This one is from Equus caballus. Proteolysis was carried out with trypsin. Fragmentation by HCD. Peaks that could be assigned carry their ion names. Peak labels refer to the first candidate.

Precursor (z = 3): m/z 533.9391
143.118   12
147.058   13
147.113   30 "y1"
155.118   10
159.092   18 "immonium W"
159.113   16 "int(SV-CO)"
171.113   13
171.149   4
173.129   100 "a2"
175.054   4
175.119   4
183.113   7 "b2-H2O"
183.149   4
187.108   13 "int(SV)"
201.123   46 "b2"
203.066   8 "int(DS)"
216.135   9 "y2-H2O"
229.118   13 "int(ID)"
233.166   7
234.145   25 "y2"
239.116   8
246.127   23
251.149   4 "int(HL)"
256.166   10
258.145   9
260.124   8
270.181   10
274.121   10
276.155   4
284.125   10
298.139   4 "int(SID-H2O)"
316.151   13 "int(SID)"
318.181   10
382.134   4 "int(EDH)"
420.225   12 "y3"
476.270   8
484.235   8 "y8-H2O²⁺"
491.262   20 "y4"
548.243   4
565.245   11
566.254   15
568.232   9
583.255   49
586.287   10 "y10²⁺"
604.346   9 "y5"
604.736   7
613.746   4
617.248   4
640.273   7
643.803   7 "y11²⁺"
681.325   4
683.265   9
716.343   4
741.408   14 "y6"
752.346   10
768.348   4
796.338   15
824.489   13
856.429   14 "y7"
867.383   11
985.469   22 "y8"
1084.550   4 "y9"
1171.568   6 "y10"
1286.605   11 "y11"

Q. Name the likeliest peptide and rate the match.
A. LSIDSVEDHLAWSK, probability 0.99